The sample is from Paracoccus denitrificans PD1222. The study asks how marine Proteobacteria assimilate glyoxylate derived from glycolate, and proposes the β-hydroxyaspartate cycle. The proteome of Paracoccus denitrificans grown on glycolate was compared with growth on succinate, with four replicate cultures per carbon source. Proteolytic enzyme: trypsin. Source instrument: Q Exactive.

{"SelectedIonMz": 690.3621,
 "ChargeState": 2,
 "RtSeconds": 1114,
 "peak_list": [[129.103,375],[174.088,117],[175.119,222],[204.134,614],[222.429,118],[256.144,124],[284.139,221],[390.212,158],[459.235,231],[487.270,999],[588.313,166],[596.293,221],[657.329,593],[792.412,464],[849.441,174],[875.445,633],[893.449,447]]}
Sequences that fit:
1. TSGGRHPVTPWGK 0.99
Modifications: none
Monoisotopic mass: 1378.7106 Da
Explained intensity: 79%
Bond coverage: 6 of 12
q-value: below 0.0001
Taxon: Paracoccus denitrificans
Assignments:
129.103 y1-H2O
204.134 y2
256.144 int(PW-CO)
284.139 int(PW)
390.212 y3
459.235 b5
487.270 y4
588.313 y5
596.293 b6
792.412 b8
875.445 b9-H2O
893.449 b9